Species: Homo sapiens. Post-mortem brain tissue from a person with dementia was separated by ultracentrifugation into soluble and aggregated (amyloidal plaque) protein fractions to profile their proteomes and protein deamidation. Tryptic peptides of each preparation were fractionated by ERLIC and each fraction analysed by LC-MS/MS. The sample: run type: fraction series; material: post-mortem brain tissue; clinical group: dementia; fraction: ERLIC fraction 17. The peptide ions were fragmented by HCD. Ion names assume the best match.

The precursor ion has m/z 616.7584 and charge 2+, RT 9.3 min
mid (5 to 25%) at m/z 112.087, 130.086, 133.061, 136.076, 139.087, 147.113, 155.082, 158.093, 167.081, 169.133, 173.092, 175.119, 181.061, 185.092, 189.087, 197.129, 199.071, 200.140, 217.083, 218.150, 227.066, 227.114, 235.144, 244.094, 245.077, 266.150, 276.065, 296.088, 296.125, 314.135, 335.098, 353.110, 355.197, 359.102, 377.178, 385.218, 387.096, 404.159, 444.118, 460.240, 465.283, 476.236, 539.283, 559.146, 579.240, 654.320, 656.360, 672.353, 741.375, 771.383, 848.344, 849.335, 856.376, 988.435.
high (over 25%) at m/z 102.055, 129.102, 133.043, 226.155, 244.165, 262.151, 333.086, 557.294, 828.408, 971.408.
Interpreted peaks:
147.113 y1 +K
244.165 y2 +P
460.240 y4 +SE
557.294 y5 +P
656.360 y6 +V
771.383 y7 +D
828.408 y8 +G
988.435 y9 +C(cam)
245.077 b2 +ED
129.102 y1-H2O
130.086 y1-NH3
226.155 y2-H2O
355.197 y3-H2O
539.283 y5-H2O
971.408 y9-NH3
227.066 b2-H2O
387.096 b3-H2O
444.118 b4-H2O
559.146 b5-H2O
102.055 a1
217.083 a2
167.081 PS-H2O internal
169.133 VP-CO internal
185.092 PS internal
197.129 VP internal
276.065 DC(cam) internal
296.125 PSE-H2O internal
314.135 PSE internal
333.086 DC(cam)G internal
133.043 imm(C(cam))
Sequence: EDC(cam)GDVPSEPK
How sure: 0.99
PTMs: carbamidomethylation on C3
Chemical formula: C49H77N13O22S
Calculated monoisotopic mass: 1231.5027 Da
Bonds covered: 8 of 10
Precursor neutral mass: 1231.502 Da